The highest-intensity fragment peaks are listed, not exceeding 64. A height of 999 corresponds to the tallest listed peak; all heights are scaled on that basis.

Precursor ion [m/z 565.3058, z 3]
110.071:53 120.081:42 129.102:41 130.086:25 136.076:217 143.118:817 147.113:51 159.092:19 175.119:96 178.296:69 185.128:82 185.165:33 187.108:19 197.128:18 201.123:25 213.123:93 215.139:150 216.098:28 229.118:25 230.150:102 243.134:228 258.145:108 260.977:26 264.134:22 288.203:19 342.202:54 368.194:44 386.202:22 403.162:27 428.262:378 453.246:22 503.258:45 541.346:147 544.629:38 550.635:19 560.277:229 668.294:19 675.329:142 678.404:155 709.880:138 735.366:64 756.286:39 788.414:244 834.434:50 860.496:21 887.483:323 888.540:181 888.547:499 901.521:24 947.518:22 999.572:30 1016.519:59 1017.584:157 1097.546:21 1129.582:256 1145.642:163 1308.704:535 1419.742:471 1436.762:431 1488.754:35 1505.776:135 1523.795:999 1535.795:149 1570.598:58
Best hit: [Carbamidomethyl]-LSQYQEPLHLPGVR
Reliability: 75%
Fragment ions:
| m/z | ion |
|---|---|
| 110.071 | immonium H |
| 136.076 | immonium Y |
| 143.118 | a1 |
| 175.119 | y1 |
| 216.098 | int(SQ) |
| 230.150 | a2 |
| 258.145 | b2 |
| 368.194 | b3-H2O |
| 386.202 | b3 |
| 428.262 | y4 |
| 541.346 | y5 |
| 678.404 | y6 |
| 709.880 | y12-H2O++ |
| 888.540 | y8 |
| 999.572 | y9-H2O |
| 1017.584 | y9 |
| 1145.642 | y10 |
| 1308.704 | y11 |
| 1419.742 | y12-NH3 |
| 1436.762 | y12 |
| 1505.776 | y13-H2O |
| 1523.795 | y13 |

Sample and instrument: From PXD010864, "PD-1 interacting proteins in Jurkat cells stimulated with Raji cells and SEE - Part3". Species: Homo sapiens. Affinity purification-mass spectrometry of Twin-Strep-tagged PD-1 expressed in Jurkat T cells to define the PD-1 interactome after contact with Raji B cells, with or without PD-L1 and the superantigen SEE. Cells were lysed before or 2 and 5 min after contact, with untagged PD-1 Jurkat cells as specificity controls, in three biological replicates. The runs here are peak lists from data-dependent runs used for spectral library building. The proteins had been digested by trypsin. Mass spectrometer used: Orbitrap Fusion Lumos. Peaks come from MaxQuant's processed lists, in which most multiply charged fragments are given as 1+.